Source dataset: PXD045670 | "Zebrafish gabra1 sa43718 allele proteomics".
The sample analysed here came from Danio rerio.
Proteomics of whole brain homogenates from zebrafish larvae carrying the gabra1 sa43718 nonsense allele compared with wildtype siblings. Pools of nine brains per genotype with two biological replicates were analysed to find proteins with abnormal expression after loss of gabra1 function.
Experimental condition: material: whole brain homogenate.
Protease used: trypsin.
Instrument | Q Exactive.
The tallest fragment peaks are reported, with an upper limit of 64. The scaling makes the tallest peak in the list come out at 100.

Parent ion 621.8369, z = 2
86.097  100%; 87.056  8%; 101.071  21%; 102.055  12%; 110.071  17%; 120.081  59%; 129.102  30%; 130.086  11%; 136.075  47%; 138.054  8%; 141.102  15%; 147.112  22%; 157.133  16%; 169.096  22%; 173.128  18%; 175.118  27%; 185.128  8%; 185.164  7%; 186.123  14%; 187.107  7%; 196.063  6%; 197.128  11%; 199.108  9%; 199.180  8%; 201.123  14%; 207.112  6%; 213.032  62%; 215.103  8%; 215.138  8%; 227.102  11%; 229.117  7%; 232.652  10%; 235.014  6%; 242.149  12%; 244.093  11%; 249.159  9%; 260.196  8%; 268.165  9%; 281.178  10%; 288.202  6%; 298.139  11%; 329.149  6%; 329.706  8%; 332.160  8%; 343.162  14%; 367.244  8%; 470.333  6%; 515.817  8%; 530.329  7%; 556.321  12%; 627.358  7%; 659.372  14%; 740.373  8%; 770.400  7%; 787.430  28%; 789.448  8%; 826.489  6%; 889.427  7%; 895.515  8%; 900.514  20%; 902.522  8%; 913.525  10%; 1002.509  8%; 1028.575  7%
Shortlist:
- VDQLQEELLR [0.99]
PTMs: none | Molecular formula: C53H91N15O19 | Mass error: -1.9 ppm | Explained intensity: 30% | Backbone bonds with an ion: 7 of 9 | Species: Danio rerio | Residues the ladder does not order: V1-D2, E7-L8
Peak identities: 86.097 is immonium L/I; 787.430 is y6; 175.118 is y1; 101.071 is immonium Q; 900.514 is y7; 659.372 is y5; 343.162 is b3; 102.055 is immonium E; 215.103 is b2; 187.107 is a2; 530.329 is y4; 1028.575 is y8; 770.400 is y6-NH3; 288.202 is y2